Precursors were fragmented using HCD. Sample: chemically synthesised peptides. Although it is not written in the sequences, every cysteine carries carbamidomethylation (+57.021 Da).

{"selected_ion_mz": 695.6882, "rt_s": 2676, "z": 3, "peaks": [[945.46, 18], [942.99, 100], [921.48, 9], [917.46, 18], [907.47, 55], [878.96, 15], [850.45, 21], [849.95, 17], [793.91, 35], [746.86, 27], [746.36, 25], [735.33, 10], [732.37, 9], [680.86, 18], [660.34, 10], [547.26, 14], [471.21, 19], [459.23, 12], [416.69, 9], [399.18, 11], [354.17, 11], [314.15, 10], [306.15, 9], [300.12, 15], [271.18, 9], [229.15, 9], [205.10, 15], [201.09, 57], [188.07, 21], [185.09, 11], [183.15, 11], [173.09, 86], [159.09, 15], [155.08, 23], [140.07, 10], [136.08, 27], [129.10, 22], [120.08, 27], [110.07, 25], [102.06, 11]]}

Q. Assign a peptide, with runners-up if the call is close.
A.
#1 AEAGGLPELRSSRPAWTTW	0.98

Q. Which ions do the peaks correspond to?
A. 102.06 -> E immonium, 159.09 -> W immonium, 173.09 -> a2, 201.09 -> b2, 205.10 -> y1, 306.15 -> y2, 459.23 -> y7++, 680.86 -> y11++, 793.91 -> y13++, 850.45 -> y14++, 878.96 -> y15++, 907.47 -> y16++, 917.46 -> y7, 942.99 -> y17++

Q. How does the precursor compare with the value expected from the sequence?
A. The expected m/z is 695.6886, making the error -0.6 ppm.

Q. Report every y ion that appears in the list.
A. y1, y2, y7, y11, y13, y14, y15, y16 and y17.